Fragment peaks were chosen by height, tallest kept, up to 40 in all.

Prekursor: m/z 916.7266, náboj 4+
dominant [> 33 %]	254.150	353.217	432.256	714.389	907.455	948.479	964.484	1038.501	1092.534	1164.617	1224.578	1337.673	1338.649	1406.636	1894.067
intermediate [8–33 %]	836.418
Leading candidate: ALEQGHTVAMWIPGVVPLSSLAQWGASVAM(+15.99)QAVSR (60%)
Observed mass: 3662.877 Da
Matched peaks:
int PGV 254.150
int PGVV 353.217
y4 432.256
y7-CH4SO 714.389
b8 836.418
b9 907.455
y9 964.484
b10 1038.501
y11 1092.534
b11 1224.578
b12 1337.673

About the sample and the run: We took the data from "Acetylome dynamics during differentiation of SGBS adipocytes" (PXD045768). Sample organism: Homo sapiens. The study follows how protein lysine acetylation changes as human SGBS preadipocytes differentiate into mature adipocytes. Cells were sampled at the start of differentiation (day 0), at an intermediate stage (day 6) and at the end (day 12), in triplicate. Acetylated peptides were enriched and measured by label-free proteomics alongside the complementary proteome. Conditions of this sample: strain: SGBS; material: differentiating adipocytes (cells); treatment: adipogenic differentiation; extract: acetyl-lysine immunoaffinity enriched peptides. Proteins were subjected to digestion with trypsin. Instrument of acquisition: Q Exactive HF.